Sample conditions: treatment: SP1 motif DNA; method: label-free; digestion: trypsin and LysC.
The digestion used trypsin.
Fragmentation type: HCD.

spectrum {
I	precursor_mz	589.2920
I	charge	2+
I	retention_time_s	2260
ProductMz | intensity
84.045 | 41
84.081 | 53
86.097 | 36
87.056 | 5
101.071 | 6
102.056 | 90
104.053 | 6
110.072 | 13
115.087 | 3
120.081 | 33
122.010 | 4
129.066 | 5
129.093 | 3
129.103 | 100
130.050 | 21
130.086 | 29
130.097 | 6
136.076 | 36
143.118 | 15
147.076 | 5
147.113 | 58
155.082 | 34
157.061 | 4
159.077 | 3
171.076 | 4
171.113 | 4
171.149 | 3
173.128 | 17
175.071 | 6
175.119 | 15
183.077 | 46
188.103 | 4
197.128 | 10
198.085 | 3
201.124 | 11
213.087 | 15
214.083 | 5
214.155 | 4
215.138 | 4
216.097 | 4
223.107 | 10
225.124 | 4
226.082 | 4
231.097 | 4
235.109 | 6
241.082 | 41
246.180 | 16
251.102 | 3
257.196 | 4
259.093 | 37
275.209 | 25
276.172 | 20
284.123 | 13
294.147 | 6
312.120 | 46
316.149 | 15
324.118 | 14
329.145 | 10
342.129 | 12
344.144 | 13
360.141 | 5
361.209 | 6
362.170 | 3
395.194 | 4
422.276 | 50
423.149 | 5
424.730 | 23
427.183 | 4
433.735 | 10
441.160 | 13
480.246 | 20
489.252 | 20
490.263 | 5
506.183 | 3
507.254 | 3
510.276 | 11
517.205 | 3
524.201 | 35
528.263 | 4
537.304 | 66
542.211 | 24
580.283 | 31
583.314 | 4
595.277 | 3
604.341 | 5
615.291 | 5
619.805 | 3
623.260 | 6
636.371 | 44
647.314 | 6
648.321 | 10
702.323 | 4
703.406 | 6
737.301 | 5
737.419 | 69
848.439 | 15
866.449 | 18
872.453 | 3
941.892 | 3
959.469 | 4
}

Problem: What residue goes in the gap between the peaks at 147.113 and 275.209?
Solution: The match is lysine (K): gap 128.096, residue mass 128.095.

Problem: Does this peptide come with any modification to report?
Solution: Yes. To report: cyclisation to pyroglutamate on the N-terminus.

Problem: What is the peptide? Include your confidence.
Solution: (pyro)-QAEETVDFKK
ID confidence: confident
Close rivals: nothing close

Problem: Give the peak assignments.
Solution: [(84.045, "a1+"), (84.081, "imm. K-NH3"), (101.071, "imm. Q"), (102.056, "imm. E"), (120.081, "imm. F"), (129.103, "y1-H2O+"), (130.086, "y1-NH3+"), (147.113, "y1+"), (155.082, "a2+"), (173.128, "int TV-CO"), (183.077, "b2+"), (201.124, "int TV"), (213.087, "int ET-H2O"), (231.097, "int ET"), (241.082, "int EE-H2O"), (257.196, "y2-H2O+"), (259.093, "int EE"), (275.209, "y2+"), (276.172, "int FK"), (284.123, "a3+"), (312.120, "b3+"), (316.149, "int TVD"), (342.129, "int EET-H2O"), (360.141, "int EET"), (362.170, "int VDF"), (422.276, "y3+"), (423.149, "b4-H2O+"), (424.730, "y7-H2O++"), (433.735, "y7++"), (441.160, "b4+"), (489.252, "y8-H2O++"), (490.263, "int VDFK"), (524.201, "b5-H2O+"), (537.304, "y4+"), (542.211, "b5+"), (580.283, "parent-H2O++"), (636.371, "y5+"), (737.419, "y6+")]

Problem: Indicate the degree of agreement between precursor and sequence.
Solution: With a calculated m/z of 589.2904, the error comes to +2.7 ppm.

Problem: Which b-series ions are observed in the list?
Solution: b2, b3, b4 and b5.

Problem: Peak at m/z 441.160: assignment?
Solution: The signal at m/z 441.160 is annotated b4+: the first 4 residues (QAEE), charge 1+.